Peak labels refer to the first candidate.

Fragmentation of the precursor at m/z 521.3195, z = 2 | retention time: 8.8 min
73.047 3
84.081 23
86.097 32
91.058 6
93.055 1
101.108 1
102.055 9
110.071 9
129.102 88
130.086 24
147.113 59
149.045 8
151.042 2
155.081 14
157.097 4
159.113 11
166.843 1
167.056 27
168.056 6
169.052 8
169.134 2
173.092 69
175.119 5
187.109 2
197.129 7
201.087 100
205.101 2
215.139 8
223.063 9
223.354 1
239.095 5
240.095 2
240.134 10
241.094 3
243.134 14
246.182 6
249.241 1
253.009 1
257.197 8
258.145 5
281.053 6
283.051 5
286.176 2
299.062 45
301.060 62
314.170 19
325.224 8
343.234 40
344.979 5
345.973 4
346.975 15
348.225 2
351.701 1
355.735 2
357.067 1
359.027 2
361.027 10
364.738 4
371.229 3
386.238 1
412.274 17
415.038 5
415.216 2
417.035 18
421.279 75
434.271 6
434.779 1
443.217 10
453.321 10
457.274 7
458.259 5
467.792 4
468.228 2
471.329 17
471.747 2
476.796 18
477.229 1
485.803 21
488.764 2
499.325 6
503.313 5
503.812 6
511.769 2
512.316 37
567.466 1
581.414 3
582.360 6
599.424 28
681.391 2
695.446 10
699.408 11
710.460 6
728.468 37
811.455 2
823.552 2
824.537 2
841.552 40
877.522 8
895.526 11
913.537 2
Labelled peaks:
  201.087 b2
  129.102 y1-H2O
  421.279 y7^2
  173.092 a2
  147.113 y1
  343.234 y3
  841.552 y7
  512.316 parent-H2O^2
  728.468 y6
  86.097 imm L/I
  599.424 y5
  130.086 y1-NH3
  84.081 imm K-NH3
  485.803 y8^2
  314.170 b3
  476.796 y8-H2O^2
  471.329 y4
  412.274 y7-H2O^2
  243.134 int(EL)
  699.408 b6
  895.526 b8
  453.321 y4-H2O
  240.134 int(EK-H2O)
  443.217 b4
  102.055 imm E
  325.224 y3-H2O
  215.139 int(EL-CO)
  257.197 int(KK)
  877.522 b8-H2O
  197.129 int(PV)
  499.325 int(LEKK)
  710.460 y6-H2O
  246.182 y2
  258.145 int(EK)
  364.738 y6^2
  371.229 int(LEK)
  169.134 int(PV-CO)
  415.216 a4
  355.735 y6-H2O^2
  286.176 a3
  681.391 b6-H2O
  386.238 int(EKK)
  101.108 imm K
Shortlist:
1) AELEKKPVK	50%
2) AEIEKKPVK	50%

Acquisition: Digestion of the proteins employed trypsin.